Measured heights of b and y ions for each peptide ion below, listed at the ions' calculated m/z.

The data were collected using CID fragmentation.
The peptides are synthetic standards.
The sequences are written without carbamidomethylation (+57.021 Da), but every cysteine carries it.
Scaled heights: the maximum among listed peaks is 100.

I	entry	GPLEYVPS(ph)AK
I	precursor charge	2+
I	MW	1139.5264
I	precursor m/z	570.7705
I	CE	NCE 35
 Product m/z      int (%)        label
     218.150            2           y2
     268.166           19           b3
     385.148           23           y3
     397.208           39           b4
     482.201           94           y4
     493.733           12         y8^2
     542.260           41         y9^2
     560.271           25           b5
     581.269           31           y5
     659.340          100           b6
     744.333           75           y6
     756.393            4           b7
     873.375           25           y7
     986.459           11           y8
     994.428            2           b9
END

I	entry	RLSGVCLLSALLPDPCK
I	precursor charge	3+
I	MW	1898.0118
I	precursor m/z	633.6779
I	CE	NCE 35
 Product m/z      int (%)        label
     393.718            2         b7^2
     404.196            8           y3
     450.260            6         b8^2
     493.776            3         b9^2
     500.760            1         y9^2
     513.314            2           b5
     519.223            2           y4
     529.295           21        b10^2
     585.837           72        b11^2
     616.276          100           y5
     642.379           18        b12^2
     673.345            2           b6
     690.905            4        b13^2
     729.360           22           y6
     748.419            7        b14^2
     786.429            3           b7
     842.444           13           y7
     876.960           10        b16^2
     899.513            3           b8
     913.481            2           y8
    1000.513            3           y9
    1057.582            5          b10
    1170.666            3          b11
END

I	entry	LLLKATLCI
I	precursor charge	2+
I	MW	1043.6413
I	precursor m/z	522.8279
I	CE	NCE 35
 Product m/z      int (%)        label
     227.175           41           b2
     234.681            6         b4^2
     292.133           37           y2
     340.259           11           b3
     377.265            2         b7^2
     405.217           15           y3
     409.744            9         y7^2
     457.281           89         b8^2
     466.286           33         y8^2
     468.354           20           b4
     506.264           15           y4
     539.392            9           b5
     577.301           10           y5
     640.439           15           b6
     705.396           22           y6
     753.523           51           b7
     818.480          100           y7
     913.554           45           b8
     931.565            6           y8
END